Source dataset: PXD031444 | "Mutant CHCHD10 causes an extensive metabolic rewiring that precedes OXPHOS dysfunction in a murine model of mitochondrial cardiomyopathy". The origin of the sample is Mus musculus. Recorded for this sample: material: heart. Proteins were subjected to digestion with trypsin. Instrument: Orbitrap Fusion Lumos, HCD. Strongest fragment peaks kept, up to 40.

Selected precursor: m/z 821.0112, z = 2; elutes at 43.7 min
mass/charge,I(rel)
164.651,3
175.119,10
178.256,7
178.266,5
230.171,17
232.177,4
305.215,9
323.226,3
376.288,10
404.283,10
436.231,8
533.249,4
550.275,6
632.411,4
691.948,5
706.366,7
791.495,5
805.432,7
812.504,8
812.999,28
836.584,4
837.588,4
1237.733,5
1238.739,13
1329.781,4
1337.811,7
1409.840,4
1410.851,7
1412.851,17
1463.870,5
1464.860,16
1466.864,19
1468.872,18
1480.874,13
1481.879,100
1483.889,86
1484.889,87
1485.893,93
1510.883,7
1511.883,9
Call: (tmtpro)-VK(tmtpro)VGVNGFGR (90%)
Modifications: a TMTpro tag on the N-terminus and a TMTpro tag on K2
Molecular formula: C62[13C]14H127N17[15N]4O18
Monoisotopic mass: 1640.0019 Da
Error: +3.6 ppm
Intensity explained: 12%
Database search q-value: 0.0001
Measured neutral mass: 1640.008 Da
Fragment matches: 175.119 y1+, 376.288 a1+, 404.283 b1+, 305.215 whole tag, 436.231 y4+, 706.366 y7+, 805.432 y8+, 550.275 y5+, 1237.733 y9+, 837.588 b2+ M+1, 836.584 b2+, 533.249 y5-NH3+